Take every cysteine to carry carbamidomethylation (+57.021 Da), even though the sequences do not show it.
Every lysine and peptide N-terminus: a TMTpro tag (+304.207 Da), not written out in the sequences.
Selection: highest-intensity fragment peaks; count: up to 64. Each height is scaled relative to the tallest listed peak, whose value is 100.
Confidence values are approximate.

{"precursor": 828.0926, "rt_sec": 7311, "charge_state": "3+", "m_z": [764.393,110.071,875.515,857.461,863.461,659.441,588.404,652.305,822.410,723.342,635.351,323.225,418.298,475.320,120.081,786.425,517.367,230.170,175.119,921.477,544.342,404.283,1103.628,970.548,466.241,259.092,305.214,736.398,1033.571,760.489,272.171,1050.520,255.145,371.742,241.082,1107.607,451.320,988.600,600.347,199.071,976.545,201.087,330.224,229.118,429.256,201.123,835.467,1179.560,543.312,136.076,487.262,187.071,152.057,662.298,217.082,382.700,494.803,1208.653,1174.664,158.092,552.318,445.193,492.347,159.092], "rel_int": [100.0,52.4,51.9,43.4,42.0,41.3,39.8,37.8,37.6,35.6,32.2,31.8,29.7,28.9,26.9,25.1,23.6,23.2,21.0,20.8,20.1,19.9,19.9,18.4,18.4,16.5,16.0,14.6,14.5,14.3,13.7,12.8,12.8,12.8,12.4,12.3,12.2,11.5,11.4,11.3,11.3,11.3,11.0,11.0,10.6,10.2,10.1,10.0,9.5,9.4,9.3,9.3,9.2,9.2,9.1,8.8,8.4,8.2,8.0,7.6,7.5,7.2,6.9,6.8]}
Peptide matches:
1. VLAATDLDAEEEVVAGEFGSR: confident, 99%
Monoisotopic mass: 2481.2560 Da
Explained intensity: 38%
Source protein: General transcription and DNA repair factor IIH helicase/translocase subunit XPB (ERCC3, P19447)
Position in protein: 716-736
Precursor neutral mass: 2481.256 Da
Stretches of unproven order: G16-E17, F18-S20
Peak annotations: 120.081 Imm-F; 158.092 y1-17; 175.119 y1; 305.214 intact tag; 404.283 b1; 445.193 internal TDLD; 466.241 y4; 517.367 b2; 588.404 b3; 652.305 y6; 659.441 b4; 723.342 y7; 760.489 b5; 822.410 y8; 875.515 b6; 921.477 y9; 988.600 b7; 1050.520 y10; 1103.628 b8; 1174.664 b9; 1179.560 y11

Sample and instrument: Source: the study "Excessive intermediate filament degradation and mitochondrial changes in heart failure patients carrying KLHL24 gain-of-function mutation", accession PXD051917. organism=Homo sapiens. Protease: trypsin. Recorded with HCD fragmentation (instrument: Orbitrap Exploris 480).